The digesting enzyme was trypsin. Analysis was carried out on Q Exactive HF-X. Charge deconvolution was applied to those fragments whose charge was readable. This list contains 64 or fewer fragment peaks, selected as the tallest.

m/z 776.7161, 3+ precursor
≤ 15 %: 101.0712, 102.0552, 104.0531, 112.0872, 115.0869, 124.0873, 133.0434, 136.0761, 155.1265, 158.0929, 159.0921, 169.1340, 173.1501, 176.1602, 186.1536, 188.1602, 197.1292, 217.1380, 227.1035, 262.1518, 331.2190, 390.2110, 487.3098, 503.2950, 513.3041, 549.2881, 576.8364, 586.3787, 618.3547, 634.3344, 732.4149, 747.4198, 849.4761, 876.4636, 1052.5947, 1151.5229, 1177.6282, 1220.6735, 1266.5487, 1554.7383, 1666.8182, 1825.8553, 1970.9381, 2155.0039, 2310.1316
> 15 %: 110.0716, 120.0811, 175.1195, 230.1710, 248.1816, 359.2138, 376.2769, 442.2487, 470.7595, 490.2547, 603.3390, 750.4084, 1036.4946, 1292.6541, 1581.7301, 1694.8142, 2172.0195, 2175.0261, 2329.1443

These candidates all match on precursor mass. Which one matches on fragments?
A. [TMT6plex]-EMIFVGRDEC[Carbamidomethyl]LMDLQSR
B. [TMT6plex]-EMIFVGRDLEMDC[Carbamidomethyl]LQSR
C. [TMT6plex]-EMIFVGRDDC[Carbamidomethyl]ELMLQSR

The answer is C, [TMT6plex]-EMIFVGRDDC[Carbamidomethyl]ELMLQSR.

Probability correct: 0.99
Peak assignments: {"Q immonium": 101.0712, "E immonium": 102.0552, "M immonium": 104.0531, "R-NH3 immonium": 112.0872, "F immonium": 120.0811, "C(cam) immonium": 133.0434, "y1-NH3": 158.0929, "y1": 175.1195, "whole tag": 230.1710, "y2": 262.1518, "a1": 331.2190, "b1": 359.2138, "y3": 390.2110, "b2": 490.2547, "y4": 503.2950, "b3": 603.3390, "y5": 634.3344, "y6": 747.4198, "b4": 750.4084, "b5": 849.4761, "y7": 876.4636, "y8": 1036.4946, "y9": 1151.5229, "b8": 1177.6282, "y10": 1266.5487, "b9": 1292.6541, "b11": 1581.7301, "a12": 1666.8182, "b12": 1694.8142, "b13": 1825.8553}